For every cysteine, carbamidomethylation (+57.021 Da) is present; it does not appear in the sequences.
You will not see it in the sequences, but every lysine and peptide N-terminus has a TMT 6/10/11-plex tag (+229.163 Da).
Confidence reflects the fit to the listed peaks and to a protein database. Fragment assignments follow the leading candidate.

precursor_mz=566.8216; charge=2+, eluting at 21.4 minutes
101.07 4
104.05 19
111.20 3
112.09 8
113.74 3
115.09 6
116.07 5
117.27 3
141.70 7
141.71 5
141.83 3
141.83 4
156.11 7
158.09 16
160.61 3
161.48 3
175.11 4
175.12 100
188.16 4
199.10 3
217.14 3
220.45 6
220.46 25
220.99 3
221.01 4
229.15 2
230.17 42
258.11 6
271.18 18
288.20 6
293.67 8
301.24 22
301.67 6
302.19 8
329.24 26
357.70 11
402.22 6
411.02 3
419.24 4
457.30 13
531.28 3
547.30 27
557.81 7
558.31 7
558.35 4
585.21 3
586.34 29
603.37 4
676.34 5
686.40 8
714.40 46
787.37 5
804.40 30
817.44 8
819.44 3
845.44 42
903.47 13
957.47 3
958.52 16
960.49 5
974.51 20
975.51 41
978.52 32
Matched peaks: [(175.12, "y1 +R"), (288.20, "y2 +L"), (419.24, "y3 +M"), (547.30, "y4 +Q"), (676.34, "y5 +E"), (804.40, "y6 +Q"), (329.24, "b1 +V"), (457.30, "b2 +Q"), (586.34, "b3 +E"), (714.40, "b4 +Q"), (845.44, "b5 +M"), (958.52, "b6 +L"), (158.09, "y1-NH3"), (271.18, "y2-NH3"), (402.22, "y3-NH3"), (787.37, "y6-NH3"), (301.24, "a1"), (558.35, "a3"), (686.40, "a4"), (817.44, "a5"), (557.81, "prec-H2O^2+"), (558.31, "prec-NH3^2+"), (258.11, "int. QE"), (101.07, "imm Q"), (104.05, "imm M"), (112.09, "imm R-NH3"), (230.17, "whole tag")]
ID: VQEQMLR
Reliability: confident, 99%
Mods: only the fixed ones; Chemical formula: C45[13C]4H86N13[15N]O14S; Calculated monoisotopic mass: 1131.6273 Da; Error: +1.2 ppm; Matched intensity: 66%; Bonds covered: 6 of 6; Source protein: Tripartite tricarboxylate transporter substrate binding protein (DQK91_02530, A0A6P1ZLY3); Residues: 277-283; Species: Oceanidesulfovibrio marinus; Precursor neutral mass: 1131.629 Da; Stretches of unproven order: none

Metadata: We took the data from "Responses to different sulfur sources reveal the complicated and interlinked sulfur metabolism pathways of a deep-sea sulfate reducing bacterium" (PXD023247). The origin of the sample is Oceanidesulfovibrio marinus. Sample conditions: run type: fraction series; strain: CS1; material: cells. Protease for the digest: trypsin. Spectra from Q Exactive Plus, fragmentation method HCD.